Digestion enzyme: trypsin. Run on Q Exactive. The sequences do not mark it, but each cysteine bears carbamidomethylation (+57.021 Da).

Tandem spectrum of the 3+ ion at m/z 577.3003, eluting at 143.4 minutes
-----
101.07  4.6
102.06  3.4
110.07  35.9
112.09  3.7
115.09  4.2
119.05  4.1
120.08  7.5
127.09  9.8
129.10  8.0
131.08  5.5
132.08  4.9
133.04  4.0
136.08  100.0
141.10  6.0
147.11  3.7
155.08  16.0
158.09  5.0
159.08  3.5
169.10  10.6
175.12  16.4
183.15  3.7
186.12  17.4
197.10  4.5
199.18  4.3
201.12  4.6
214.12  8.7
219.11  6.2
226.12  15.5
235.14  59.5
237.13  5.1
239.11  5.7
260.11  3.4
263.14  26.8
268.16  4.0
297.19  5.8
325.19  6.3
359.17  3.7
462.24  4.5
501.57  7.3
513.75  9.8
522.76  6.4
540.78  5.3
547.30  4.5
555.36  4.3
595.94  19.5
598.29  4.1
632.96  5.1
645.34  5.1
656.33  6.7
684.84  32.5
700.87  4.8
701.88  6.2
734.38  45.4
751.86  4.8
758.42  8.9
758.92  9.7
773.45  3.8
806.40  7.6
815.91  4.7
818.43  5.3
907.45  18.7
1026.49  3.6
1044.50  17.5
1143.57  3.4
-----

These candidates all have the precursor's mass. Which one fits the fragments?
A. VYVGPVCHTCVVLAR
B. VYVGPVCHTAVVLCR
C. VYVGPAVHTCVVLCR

C = VYVGPAVHTCVVLCR. b and y ions matched: 6 for A, 7 for B and 12 for C.

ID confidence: 99%
Assigned peaks: immonium Y = 136.08, a2 = 235.14, y13++ = 734.38, immonium H = 110.07, y12++ = 684.84, b2 = 263.14, y7 = 907.45, y8 = 1044.50, y1 = 175.12, internal GP = 155.08, internal GPA = 226.12, internal PA = 169.10, internal GP-CO = 127.09, y8-H2O++ = 513.75, y6 = 806.40, y11++ = 656.33, y8++ = 522.76, internal VGPA = 325.19, internal PA-CO = 141.10, internal HT = 239.11, internal VH = 237.13, y1-NH3 = 158.09, y14++ = 815.91, y4 = 547.30, internal PAV = 268.16, immonium C(cam) = 133.04, internal CVV = 359.17, immonium R-NH3 = 112.09, y8-H2O = 1026.49, y9 = 1143.57, internal CV = 260.11